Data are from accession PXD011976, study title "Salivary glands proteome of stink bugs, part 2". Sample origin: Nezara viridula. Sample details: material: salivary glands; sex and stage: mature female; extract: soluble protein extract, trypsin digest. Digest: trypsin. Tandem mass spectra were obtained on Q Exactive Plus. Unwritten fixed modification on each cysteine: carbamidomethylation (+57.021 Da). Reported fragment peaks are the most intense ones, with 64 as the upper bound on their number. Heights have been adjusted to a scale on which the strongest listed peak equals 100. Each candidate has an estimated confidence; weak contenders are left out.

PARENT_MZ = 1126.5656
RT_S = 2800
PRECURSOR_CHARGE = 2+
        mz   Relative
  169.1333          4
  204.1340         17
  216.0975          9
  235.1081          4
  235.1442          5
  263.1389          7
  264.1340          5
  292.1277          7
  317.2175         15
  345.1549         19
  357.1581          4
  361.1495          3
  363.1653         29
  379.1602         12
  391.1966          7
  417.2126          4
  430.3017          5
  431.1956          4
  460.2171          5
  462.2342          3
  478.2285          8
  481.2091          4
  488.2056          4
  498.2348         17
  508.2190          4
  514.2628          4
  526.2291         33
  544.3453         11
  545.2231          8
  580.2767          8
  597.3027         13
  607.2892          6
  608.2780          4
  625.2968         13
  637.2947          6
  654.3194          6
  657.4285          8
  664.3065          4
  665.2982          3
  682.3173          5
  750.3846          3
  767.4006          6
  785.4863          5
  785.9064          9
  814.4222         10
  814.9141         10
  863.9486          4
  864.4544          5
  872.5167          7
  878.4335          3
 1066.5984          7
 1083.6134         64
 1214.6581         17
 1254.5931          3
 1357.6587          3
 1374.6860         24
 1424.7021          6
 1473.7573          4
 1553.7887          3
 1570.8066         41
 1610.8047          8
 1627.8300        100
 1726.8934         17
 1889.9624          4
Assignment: FSQYVGPVCMPNSQLNLLGK
Chance of being right: 99%
Theoretical neutral mass: 2251.1129 Da; Precursor error: +1.6 ppm; Explained intensity: 87%; Backbone bonds with an ion: 16 of 19; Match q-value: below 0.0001; From protein: Peptidase S1 domain-containing protein (NEZAVI_LOCUS15962, A0A9P0HUC2); Observed mass: 2251.117 Da
Explained peaks: 204.1340 -> y2, 216.0975 -> int(SQ), 235.1081 -> b2, 235.1442 -> int(YV-CO), 263.1389 -> int(YV), 264.1340 -> int(QY-CO), 292.1277 -> int(QY), 317.2175 -> y3, 345.1549 -> b3-H2O, 357.1581 -> int(PVC), 361.1495 -> int(SQY-H2O), 363.1653 -> b3, 379.1602 -> int(SQY), 391.1966 -> int(QYV), 417.2126 -> int(YVGP), 430.3017 -> y4, 478.2285 -> int(SQYV), 498.2348 -> a4, 508.2190 -> b4-H2O, 526.2291 -> b4, 544.3453 -> y5, 597.3027 -> a5, 607.2892 -> b5-H2O, 625.2968 -> b5, 654.3194 -> a6, 657.4285 -> y6, 664.3065 -> b6-H2O, 665.2982 -> b6-NH3, 682.3173 -> b6, 785.4863 -> y7, 785.9064 -> y14^2+, 814.4222 -> y15^2+, 863.9486 -> y16^2+, 864.4544 -> y16^2+ 13C, 872.5167 -> y8, 878.4335 -> b8, 1083.6134 -> y10, 1214.6581 -> y11, 1357.6587 -> y12-NH3, 1374.6860 -> y12, 1473.7573 -> y13, 1553.7887 -> y14-NH3, 1570.8066 -> y14, 1610.8047 -> y15-NH3, 1627.8300 -> y15, 1726.8934 -> y16, 1889.9624 -> y17